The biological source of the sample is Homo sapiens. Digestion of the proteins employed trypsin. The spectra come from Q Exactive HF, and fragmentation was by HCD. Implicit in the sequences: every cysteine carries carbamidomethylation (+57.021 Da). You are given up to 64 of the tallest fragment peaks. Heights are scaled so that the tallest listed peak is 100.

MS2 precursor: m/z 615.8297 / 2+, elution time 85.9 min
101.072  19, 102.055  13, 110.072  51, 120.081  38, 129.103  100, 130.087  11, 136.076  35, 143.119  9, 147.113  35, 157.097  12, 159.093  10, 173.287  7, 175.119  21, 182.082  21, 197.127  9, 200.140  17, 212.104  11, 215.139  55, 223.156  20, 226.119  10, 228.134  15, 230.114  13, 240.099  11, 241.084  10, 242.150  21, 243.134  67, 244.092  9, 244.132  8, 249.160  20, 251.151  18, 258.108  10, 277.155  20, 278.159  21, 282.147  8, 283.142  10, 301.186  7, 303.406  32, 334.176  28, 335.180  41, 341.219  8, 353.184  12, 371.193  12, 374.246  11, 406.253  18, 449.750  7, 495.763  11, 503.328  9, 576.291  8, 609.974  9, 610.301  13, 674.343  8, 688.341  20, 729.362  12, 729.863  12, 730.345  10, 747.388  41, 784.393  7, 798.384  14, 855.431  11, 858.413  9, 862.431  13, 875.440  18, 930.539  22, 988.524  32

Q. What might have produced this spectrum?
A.
* LELQMNQNIK: 99%

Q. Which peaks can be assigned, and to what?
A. 101.07 -> Q immonium, 102.06 -> E immonium, 129.10 -> y1-H2O, 130.09 -> y1-NH3, 147.11 -> y1, 215.14 -> a2, 243.13 -> b2, 353.18 -> int ELQ-H2O, 371.19 -> int ELQ, 374.25 -> y3, 729.36 -> b6, 730.35 -> y6-NH3, 747.39 -> y6, 858.41 -> y7-NH3, 875.44 -> y7, 988.52 -> y8

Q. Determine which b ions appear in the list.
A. b2 and b6.

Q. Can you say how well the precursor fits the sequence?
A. That is an error of +0.8 ppm, since the calculated m/z is 615.8292.

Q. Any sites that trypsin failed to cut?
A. Missed cleavages: none.